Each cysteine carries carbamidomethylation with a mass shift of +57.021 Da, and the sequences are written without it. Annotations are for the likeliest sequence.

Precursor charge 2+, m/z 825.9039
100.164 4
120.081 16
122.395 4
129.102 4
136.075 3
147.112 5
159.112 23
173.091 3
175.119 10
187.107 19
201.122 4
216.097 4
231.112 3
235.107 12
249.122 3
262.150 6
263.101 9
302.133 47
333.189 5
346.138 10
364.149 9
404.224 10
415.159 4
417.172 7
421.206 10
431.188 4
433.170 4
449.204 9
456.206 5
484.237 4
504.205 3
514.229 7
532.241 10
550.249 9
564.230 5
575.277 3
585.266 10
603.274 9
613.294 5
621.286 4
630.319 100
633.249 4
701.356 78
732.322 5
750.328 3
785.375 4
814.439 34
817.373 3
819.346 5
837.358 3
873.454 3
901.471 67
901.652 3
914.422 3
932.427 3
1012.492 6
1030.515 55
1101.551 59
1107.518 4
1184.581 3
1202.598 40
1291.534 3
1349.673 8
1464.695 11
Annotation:
175.119: y1
262.150: y2
333.189: y3
404.224: y4
630.319: y6
701.356: y7
814.439: y8
901.471: y9
1030.515: y10
1101.551: y11
1202.598: y12
1349.673: y13
1464.695: y14
187.107: b2
302.133: b3
449.204: b4
550.249: b5
621.286: b6
750.328: b7
837.358: b8
613.294: y6-NH3
1184.581: y12-H2O
431.188: b4-H2O
532.241: b5-H2O
603.274: b6-H2O
732.322: b7-H2O
819.346: b8-H2O
932.427: b9-H2O
159.112: a2
421.206: a4
173.091: TA internal
201.122: SL internal
231.112: FT-H2O internal
235.107: DF-CO internal
249.122: FT internal
263.101: DF internal
346.138: DFT-H2O internal
364.149: DFT internal
456.206: PEAAS internal
120.081: immonium F
ID: SVDFTAESLAPEAASR
Probability: 99%
Runners-up: none
PTMs: none
Chemical formula: C70H111N19O27
Theoretical neutral mass: 1649.7897 Da
Precursor error: +2.2 ppm
Share of listed intensity explained: 88%
Bonds covered: 13 of 15
Protein match: Glycine cleavage system P protein (AXG93_1062s1130, A0A176W5Y8)
Position in protein: 519-534
Protein's organism: Marchantia polymorpha
Observed mass: 1649.793 Da
Residues the ladder does not order: S1-V2, P11-E12

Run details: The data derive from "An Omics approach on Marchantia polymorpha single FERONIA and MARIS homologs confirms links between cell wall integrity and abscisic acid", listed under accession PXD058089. The sample was taken from Marchantia polymorpha. Sample conditions: run type: fraction series; material: thallus with rhizoids; pooled conditions: Tak-1, Tak-2, Mpfer-1, Mpmri-1; extract: strong cation exchange fractionation; fraction: SCX fraction 6. Proteins were subjected to digestion with trypsin. Instrument: Q Exactive Plus; fragmentation: HCD.